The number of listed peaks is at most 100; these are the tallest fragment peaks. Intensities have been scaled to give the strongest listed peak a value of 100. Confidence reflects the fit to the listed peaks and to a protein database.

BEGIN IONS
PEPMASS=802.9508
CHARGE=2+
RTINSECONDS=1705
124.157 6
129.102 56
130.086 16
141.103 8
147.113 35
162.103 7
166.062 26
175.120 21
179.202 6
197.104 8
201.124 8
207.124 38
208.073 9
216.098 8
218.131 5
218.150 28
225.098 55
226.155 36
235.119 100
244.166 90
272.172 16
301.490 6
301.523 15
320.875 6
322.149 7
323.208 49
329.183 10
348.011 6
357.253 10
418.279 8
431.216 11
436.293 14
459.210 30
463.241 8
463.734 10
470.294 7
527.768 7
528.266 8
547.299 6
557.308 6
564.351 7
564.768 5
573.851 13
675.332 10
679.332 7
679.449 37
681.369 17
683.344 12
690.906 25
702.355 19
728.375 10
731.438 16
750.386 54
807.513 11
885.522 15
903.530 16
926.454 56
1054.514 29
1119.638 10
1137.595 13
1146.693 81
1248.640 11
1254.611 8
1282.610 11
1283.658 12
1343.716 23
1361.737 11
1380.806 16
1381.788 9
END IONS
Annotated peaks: 147.113 -> y1 +K, 244.166 -> y2 +P, 357.253 -> y3 +L, 679.449 -> y6 +PPK, 807.513 -> y8 +GA, 1146.693 -> y11 +PEL, 573.851 -> y11(2+), 1380.806 -> y13 +PH, 690.906 -> y13(2+), 225.098 -> b2 +SH, 322.149 -> b3 +P, 459.210 -> b4 +H, 926.454 -> b9, 463.734 -> b9(2+), 1248.640 -> b12 +PPK, 1361.737 -> b13 +L, 681.369 -> b13(2+), 129.102 -> y1-H2O, 130.086 -> y1-NH3, 226.155 -> y2-H2O, 1343.716 -> b13-H2O, 197.104 -> a2, 431.216 -> a4, 207.124 -> internal-HP-CO, 235.119 -> internal-HP, 323.208 -> internal-PPK, 436.293 -> internal-PPKL
Best candidate: SHPHPELGAPPKLPK
Conf.: confident
Also possible: n/a
Modified residues: none
Formula: C74H117N21O19
Monoisotopic mass: 1603.8835 Da
Precursor error: +2.2 ppm
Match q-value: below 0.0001

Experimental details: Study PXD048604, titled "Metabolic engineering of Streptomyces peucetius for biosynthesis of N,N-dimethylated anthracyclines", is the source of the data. The sample was prepared from Streptomyces peucetius subsp. caesius. Proteins were proteolysed with trypsin. These are HCD spectra acquired on Q Exactive HF.